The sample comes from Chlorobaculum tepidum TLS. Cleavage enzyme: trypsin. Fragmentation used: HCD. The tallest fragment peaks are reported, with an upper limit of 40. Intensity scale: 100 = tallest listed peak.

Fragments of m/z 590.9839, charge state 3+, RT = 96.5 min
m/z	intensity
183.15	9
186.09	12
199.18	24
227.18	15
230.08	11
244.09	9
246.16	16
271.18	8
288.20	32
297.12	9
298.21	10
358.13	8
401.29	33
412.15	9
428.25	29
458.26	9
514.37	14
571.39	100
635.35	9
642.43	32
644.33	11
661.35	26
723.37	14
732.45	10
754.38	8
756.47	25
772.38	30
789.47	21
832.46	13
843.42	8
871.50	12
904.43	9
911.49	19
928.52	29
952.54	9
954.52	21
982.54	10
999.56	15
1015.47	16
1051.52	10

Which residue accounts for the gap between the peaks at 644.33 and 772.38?
Peak-to-peak difference 128.05; matches glutamine (Q), residue mass 128.06.

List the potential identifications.
KTLDEGQAGDNAGLLLR 0.99

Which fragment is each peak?
186.09 int(GQ), 199.18 int(LL-28), 227.18 int(LL), 230.08 int(DN), 244.09 int(AGD), 271.18 y(2)-17, 288.20 y(2), 358.13 int(AGDN), 401.29 y(3), 458.26 b(4), 514.37 y(4), 571.39 y(5), 642.43 y(6), 644.33 b(6), 754.38 b(7)-18, 756.47 y(7), 772.38 b(7), 843.42 b(8), 871.50 y(8), 911.49 y(9)-17, 928.52 y(9), 982.54 y(10)-17, 999.56 y(10), 1015.47 b(10)

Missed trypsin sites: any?
1, on the C-terminal side of K1.

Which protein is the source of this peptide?
Elongation factor Tu (tuf, Q8KAH0), residues 263 to 279.